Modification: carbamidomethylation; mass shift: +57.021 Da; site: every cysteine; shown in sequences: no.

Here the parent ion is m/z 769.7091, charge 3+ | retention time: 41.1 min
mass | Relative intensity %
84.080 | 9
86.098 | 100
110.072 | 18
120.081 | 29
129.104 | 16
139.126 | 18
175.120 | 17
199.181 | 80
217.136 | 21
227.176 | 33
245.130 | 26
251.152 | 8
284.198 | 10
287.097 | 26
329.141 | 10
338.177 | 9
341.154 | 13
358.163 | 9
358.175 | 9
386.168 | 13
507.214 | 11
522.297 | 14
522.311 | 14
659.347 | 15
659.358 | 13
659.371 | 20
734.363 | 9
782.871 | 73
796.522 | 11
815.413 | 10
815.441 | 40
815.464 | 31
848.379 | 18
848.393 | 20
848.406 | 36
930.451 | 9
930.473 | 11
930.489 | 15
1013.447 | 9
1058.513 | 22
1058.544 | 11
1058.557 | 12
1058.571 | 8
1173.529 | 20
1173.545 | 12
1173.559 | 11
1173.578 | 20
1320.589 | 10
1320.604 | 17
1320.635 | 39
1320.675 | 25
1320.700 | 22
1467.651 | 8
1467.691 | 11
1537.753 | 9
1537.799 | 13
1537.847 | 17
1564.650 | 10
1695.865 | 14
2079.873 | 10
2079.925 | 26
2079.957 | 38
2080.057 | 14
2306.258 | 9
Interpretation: LLGNDVMPFFDQDGVHAIYR
Match confidence: 99%
PTMs: none
Formula: C105H155N27O30S
Monoisotopic mass: 2306.1154 Da
Precursor mass error: -4.3 ppm
Matched intensity: 50%
Bonds covered: 14 of 19
Explained peaks:
m/z 86.098: imm. L/I
m/z 110.072: imm. H
m/z 120.081: imm. F
m/z 175.120: y1
m/z 199.181: a2
m/z 227.176: b2
m/z 284.198: b3
m/z 287.097: internal GND
m/z 329.141: internal NDV
m/z 338.177: y2
m/z 386.168: internal GNDV
m/z 522.297: y4
m/z 659.358: y5
m/z 734.363: y12^2+
m/z 782.871: y13^2+
m/z 815.441: y7
m/z 848.406: y14^2+
m/z 930.473: y8
m/z 1058.513: b19-NH3^2+
m/z 1058.544: y9
m/z 1173.559: y10
m/z 1320.635: y11
m/z 1467.691: y12

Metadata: Sample: Streptomyces globisporus. Conditions of this sample: material: mycelium; setting: rhizosphere isolate of wild medicinal plants; medium: ISP-4 broth; time: 3 days growth; extract: intracellular proteins, tryptic digest. Proteolytic enzyme: trypsin. The measurements were made on TripleTOF 5600.